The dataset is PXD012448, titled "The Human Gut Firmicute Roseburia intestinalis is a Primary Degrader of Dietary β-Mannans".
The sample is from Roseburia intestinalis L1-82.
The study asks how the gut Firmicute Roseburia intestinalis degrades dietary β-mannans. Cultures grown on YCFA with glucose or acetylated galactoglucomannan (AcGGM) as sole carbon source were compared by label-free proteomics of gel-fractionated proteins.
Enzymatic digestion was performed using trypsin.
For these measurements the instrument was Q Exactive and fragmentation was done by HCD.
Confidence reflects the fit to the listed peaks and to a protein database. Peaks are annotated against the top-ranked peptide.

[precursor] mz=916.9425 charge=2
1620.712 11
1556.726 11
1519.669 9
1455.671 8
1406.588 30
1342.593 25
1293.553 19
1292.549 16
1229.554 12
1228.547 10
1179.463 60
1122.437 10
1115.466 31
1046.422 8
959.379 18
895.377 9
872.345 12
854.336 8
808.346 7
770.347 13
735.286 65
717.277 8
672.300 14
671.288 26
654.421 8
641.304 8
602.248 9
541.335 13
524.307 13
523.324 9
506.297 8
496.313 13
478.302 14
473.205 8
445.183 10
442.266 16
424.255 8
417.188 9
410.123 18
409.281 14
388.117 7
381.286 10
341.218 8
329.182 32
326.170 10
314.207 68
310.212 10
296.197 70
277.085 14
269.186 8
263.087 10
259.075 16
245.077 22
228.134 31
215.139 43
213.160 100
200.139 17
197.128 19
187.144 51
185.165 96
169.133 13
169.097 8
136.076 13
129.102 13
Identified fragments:
263.09 → y2
410.12 → y3
735.29 → y6
872.35 → y7
959.38 → y8
1122.44 → y9
1179.46 → y10
1292.55 → y11
1406.59 → y12
1519.67 → y13
1620.71 → y14
213.16 → b2
314.21 → b3
541.34 → b5
654.42 → b6
245.08 → y2-H2O
671.29 → y6-CH4SO
717.28 → y6-H2O
808.35 → y7-CH4SO
854.34 → y7-H2O
895.38 → y8-CH4SO
1115.47 → y10-CH4SO
1228.55 → y11-CH4SO
1342.59 → y12-CH4SO
1455.67 → y13-CH4SO
1556.73 → y14-CH4SO
296.20 → b3-H2O
409.28 → b4-H2O
523.32 → b5-H2O
524.31 → b5-NH3
185.17 → a2
169.13 → int PV-CO
187.14 → int LT-CO
197.13 → int PV
200.14 → int LN-CO
215.14 → int LT
228.13 → int LN
259.08 → int EM[+15.9949]-H2O
277.09 → int EM[+15.9949]
326.17 → int PVE
329.18 → int TLN
341.22 → int LNL
442.27 → int LTLN
445.18 → int GYSH
473.21 → int PVEM[+15.9949]
602.25 → int PVEM[+15.9949]E
136.08 → Y immonium
1229.55 → y11-CH4SO M+1
1293.55 → y11 M+1
Candidate peptides:
  VLTLNLGYSHPVEM[+15.9949]ED, 0.99
Mods: oxidation on M14 | Calculated mass: 1831.8662 Da | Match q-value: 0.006 | Protein: Large ribosomal subunit protein uL6 (rplF, A0AAQ2UDQ9) | Location: 103-118 | Species: Roseburia intestinalis | Neutral mass: 1831.870 Da